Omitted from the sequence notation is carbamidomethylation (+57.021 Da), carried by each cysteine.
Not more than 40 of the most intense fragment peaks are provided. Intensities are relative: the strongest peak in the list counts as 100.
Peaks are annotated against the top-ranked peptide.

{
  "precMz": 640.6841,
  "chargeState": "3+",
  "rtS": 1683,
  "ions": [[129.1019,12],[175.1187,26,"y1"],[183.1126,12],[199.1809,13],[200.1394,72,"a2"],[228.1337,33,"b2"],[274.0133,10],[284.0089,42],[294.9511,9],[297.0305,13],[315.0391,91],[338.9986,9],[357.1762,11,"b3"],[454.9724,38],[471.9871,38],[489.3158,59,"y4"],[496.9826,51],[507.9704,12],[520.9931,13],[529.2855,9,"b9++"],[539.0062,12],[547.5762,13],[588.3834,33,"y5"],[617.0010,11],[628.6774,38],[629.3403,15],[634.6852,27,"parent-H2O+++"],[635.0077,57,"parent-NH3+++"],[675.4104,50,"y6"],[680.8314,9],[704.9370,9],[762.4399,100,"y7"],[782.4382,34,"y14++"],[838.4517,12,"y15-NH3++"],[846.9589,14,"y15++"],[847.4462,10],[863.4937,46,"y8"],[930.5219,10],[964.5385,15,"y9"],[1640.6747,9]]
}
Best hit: NLEKKDVETTSSVSVKR
Estimated confidence: secure
PTMs: none | Molecular formula: C80H142N24O30 | Calculated mass: 1919.0324 Da | Precursor mass error: -1.0 ppm | Protein match: BRCA1-A complex subunit RAP80 (UIMC1, Q96RL1) | Taxon: Homo sapiens | Order not fixed by the main ion series: N1-L2, K4-E8, S14-K16

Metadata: The sample comes from Homo sapiens. Proteins were proteolysed with trypsin. How were the ions fragmented? By HCD.